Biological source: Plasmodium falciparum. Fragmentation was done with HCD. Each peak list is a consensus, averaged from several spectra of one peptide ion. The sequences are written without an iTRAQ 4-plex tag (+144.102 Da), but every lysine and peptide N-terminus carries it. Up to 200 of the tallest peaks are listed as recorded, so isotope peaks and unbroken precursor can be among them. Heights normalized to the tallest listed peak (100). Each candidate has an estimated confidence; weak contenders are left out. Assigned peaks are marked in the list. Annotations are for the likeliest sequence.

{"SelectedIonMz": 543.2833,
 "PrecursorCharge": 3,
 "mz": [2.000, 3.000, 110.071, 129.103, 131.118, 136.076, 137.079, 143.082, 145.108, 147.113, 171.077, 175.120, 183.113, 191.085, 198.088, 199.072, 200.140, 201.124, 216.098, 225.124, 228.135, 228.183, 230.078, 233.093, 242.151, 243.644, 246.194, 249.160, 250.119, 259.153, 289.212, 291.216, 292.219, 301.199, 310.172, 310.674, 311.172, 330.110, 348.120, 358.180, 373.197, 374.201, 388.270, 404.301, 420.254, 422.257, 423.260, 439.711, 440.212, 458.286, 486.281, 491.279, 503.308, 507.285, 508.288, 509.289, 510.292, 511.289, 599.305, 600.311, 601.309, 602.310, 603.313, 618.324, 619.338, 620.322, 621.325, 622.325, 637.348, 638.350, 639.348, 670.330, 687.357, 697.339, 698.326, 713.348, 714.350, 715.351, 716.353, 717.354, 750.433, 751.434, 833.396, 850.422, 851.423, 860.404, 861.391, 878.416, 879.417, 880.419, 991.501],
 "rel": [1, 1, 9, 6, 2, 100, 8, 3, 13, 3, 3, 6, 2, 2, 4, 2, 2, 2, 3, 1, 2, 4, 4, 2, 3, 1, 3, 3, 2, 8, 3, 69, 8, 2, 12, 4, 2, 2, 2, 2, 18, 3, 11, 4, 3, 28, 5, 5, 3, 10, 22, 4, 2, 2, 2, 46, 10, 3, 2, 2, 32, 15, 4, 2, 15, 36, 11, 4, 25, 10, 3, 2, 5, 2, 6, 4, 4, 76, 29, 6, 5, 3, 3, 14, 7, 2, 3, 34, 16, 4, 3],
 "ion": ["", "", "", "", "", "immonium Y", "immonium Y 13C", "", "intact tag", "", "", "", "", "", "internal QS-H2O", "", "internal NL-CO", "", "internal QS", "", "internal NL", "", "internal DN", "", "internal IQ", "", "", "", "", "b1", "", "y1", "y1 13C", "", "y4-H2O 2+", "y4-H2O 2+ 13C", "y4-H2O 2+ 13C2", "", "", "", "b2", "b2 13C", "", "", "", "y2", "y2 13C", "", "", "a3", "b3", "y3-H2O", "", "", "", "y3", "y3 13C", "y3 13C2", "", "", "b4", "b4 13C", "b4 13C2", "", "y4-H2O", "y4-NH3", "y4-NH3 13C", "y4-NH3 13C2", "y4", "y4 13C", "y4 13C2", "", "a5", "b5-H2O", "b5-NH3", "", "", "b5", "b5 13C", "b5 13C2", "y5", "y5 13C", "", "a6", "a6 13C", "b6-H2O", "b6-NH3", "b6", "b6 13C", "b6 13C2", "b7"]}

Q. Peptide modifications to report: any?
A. No, nothing to report.

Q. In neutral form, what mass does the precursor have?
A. The expression (m/z − 1.00728) × 3 evaluates to 1626.828 Da.

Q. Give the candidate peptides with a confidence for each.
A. NNLDNYIQSMK
Certainty: very strong, 99%
Also possible: none found

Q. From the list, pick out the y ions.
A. y1, y2, y3, y4 and y5.